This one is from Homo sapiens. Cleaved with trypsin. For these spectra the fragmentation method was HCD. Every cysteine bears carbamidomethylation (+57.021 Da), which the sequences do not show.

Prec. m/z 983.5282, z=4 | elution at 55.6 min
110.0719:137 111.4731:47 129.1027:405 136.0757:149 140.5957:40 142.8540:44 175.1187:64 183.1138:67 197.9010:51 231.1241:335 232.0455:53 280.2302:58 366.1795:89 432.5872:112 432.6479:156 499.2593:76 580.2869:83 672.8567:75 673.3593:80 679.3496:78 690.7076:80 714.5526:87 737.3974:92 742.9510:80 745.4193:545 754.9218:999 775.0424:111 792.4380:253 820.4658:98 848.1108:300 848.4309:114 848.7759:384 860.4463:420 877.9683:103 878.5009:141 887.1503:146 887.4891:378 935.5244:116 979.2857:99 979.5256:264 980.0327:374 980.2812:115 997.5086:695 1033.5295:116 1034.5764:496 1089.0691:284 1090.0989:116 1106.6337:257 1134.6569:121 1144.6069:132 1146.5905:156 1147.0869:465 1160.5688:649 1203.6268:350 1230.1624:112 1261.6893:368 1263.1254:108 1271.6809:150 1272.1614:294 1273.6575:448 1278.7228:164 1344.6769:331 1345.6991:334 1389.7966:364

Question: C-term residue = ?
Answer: Arginine [R].

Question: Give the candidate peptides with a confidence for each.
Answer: FFREVLLEVQKHLDLSNVAGYKAIYHDLEQSIR
Confidence: almost certain
Close rivals: n/a

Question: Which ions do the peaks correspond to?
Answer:
| m/z | ion |
|---|---|
| 754.9218 | b(12)-H2O^2 |
| 997.5086 | y(8) |
| 1160.5688 | y(9) |
| 745.4193 | y(6) |
| 1034.5764 | b(8) |
| 1273.6575 | y(10) |
| 860.4463 | y(7) |
| 1261.6893 | b(10) |
| 1389.7966 | b(11) |
| 1344.6769 | y(11) |
| 848.1108 | y(22)^3 |
| 1089.0691 | y(19)^2 |
| 792.4380 | b(6) |
| 1146.5905 | y(20)^2 |
| 1271.6809 | y(22)^2 |
| 136.0757 | immonium Y |
| 110.0719 | immonium H |
| 1230.1624 | b(21)^2 |
| 1263.1254 | y(22)-NH3^2 |
| 877.9683 | b(14)^2 |
| 979.2857 | precursor-NH3^4 |
| 820.4658 | b(13)^2 |
| 366.1795 | int HLD |
| 580.2869 | b(4) |
| 673.3593 | y(11)^2 iso1 |
| 679.3496 | b(5) |
| 499.2593 | y(8)^2 |
| 672.8567 | y(11)^2 |
| 175.1187 | y(1) |

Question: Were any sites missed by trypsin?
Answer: 3 found, after R3, K11 and K22.

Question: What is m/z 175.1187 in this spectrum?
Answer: m/z: 175.1187 | Ion: y(1) | Description: the last residue (R), charge 1+

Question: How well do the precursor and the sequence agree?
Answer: The deviation from the calculated m/z of 983.5271 is +1.1 ppm.

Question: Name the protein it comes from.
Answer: Protein kinase C and casein kinase substrate in neurons protein 2 (PACSIN2, Q9UNF0), residues 243 to 275.